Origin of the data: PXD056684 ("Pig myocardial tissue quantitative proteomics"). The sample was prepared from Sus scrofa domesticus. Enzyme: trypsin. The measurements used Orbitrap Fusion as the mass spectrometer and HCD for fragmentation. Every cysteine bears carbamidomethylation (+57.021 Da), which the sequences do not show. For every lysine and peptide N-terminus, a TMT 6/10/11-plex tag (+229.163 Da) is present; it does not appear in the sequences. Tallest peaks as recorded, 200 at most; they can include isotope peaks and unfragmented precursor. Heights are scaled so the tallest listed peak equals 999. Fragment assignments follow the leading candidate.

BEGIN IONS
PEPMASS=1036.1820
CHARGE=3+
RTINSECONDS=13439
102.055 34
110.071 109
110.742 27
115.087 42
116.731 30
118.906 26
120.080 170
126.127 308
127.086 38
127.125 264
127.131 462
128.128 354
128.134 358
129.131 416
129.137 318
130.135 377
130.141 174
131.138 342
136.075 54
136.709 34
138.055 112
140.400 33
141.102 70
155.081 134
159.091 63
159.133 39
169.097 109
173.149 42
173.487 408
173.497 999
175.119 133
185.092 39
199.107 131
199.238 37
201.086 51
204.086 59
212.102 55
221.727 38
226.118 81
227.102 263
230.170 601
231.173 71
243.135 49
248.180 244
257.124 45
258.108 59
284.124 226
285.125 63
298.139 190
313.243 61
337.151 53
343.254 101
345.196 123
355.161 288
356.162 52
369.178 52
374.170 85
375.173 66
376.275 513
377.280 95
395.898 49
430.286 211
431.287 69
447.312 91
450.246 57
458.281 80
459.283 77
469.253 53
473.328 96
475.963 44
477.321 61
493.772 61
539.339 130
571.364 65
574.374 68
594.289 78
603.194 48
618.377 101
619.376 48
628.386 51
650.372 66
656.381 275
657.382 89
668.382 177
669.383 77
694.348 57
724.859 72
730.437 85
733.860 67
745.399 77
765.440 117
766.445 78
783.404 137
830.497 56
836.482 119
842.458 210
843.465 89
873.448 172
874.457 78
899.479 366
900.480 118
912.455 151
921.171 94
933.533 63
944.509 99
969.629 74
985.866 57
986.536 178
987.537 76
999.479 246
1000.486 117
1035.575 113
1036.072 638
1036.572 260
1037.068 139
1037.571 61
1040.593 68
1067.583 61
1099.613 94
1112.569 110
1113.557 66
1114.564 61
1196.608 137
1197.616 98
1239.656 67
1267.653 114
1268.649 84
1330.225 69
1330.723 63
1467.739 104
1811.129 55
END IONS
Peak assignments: y1 (376.275); y2 (539.339); y3 (668.382); y4 (783.404); y5 (912.455); y6 (999.479); y7 (1112.569); y11++ (733.860); b1 (343.254); b2 (430.286); b4 (656.381); b5 (842.458); b6 (899.479); b8 (1067.583); b9 (1196.608); b10 (1267.653); y3-H2O (650.372); y11-H2O++ (724.859); a4 (628.386); a10 (1239.656); int GPA (226.118); int GEA (258.108); int PGE (284.124); int PAE (298.139); int GPAE (355.161); int PEF-H2O (356.162); int PAEA (369.178); int PEF (374.170); imm. E (102.055); imm. F (120.080); imm. Y (136.075); imm. W (159.091); intact tag (230.170); reporter ion (126.127); reporter ion (127.125); reporter ion (127.131); reporter ion (128.128); reporter ion (128.134); reporter ion (129.131); reporter ion (129.137); reporter ion (130.135); reporter ion (130.141); reporter ion (131.138); intact tag isotope (231.173); int PGE isotope (285.125); y1 isotope (377.280); b2 isotope (431.287); b4 isotope (657.382); y3 isotope (669.383); b5 isotope (843.465); b6 isotope (900.480); y6 isotope (1000.486); b9 isotope (1197.616); b10 isotope (1268.649)
Top hit: LSPEWGPAEAPEFPGEALSEDEYK, probability 0.99
PTMs: only the fixed ones
Intensity explained: 54%
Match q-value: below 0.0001
Order not shown by the fragments: P3-E4, P7-A8, P11-F13, P14-A17